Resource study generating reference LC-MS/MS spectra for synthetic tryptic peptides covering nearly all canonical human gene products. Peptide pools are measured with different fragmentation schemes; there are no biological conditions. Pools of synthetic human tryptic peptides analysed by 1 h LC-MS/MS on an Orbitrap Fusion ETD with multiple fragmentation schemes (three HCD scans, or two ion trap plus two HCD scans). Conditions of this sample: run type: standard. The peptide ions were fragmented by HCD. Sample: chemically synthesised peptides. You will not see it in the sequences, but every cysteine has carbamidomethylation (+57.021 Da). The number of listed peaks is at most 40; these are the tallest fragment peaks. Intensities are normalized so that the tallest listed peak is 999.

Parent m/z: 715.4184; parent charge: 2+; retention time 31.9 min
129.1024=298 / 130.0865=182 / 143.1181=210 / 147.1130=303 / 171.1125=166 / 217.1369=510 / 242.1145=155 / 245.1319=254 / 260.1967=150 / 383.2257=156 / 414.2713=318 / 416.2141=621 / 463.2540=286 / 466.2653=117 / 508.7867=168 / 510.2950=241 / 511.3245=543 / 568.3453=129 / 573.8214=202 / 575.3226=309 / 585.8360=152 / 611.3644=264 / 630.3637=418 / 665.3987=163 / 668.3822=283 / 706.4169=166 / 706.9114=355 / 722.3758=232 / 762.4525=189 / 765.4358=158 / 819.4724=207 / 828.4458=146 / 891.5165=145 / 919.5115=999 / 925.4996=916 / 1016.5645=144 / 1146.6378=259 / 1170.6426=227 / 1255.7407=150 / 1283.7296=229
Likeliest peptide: GLLGNRGPPGPPGLK
Chance of being right: 99%
Modified residues: none | Calculated mass: 1428.8201 Da | Share of listed intensity explained: 63%
Ion assignments: 147.1130 (y1); 260.1967 (y2); 414.2713 (y4); 511.3245 (y5); 568.3453 (y6); 665.3987 (y7); 762.4525 (y8); 819.4724 (y9); 1146.6378 (y12); 573.8214 (y12++); 630.3637 (y13++); 171.1125 (b2); 611.3644 (b6); 668.3822 (b7); 765.4358 (b8); 383.2257 (b8++); 919.5115 (b10); 1016.5645 (b11); 508.7867 (b11++); 1170.6426 (b13); 1283.7296 (b14); 129.1024 (y1-H2O); 130.0865 (y1-NH3); 143.1181 (a2); 891.5165 (a10); 706.4169 (prec-H2O++); 706.9114 (prec-NH3++)